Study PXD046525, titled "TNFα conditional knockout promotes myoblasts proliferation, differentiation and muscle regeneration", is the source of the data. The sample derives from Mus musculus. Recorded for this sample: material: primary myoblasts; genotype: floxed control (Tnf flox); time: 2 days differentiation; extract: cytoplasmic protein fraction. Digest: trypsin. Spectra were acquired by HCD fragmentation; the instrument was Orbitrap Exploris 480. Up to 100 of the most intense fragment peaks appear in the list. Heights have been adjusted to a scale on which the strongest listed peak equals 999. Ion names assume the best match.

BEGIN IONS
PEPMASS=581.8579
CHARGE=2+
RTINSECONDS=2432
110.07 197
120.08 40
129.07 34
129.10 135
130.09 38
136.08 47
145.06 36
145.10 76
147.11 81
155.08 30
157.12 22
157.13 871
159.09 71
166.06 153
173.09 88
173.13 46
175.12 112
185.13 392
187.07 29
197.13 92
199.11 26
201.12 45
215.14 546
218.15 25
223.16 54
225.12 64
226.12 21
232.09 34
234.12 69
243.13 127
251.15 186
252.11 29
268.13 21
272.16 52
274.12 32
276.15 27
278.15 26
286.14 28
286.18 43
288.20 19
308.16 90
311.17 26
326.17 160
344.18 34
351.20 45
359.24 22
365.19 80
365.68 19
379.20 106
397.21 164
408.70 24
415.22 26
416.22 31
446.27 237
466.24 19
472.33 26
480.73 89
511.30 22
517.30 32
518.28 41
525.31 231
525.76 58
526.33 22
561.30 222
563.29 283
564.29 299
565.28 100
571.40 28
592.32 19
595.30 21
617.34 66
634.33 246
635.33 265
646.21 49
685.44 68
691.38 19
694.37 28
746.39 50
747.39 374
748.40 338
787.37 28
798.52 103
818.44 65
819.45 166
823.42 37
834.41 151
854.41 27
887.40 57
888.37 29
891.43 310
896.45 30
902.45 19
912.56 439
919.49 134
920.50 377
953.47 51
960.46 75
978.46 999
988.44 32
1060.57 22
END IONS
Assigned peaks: 175.12 y1 | 359.24 y3 | 472.33 y4 | 571.40 y5 | 685.44 y6 | 798.52 y7 | 912.56 y8 | 525.31 y9++ | 251.15 b2 | 365.19 b3 | 592.32 b5 | 691.38 b6 | 223.16 a2 | 110.07 imm H
Suggested sequence: IHNLNVILAR, 0.90
Modified residues: none | Monoisotopic mass: 1161.6982 Da | Share of listed intensity explained: 14% | From protein: Alpha-2-macroglobulin receptor-associated protein (Lrpap1, P55302) | Taxon: Mus musculus | Cleavage: one end was not made by the enzyme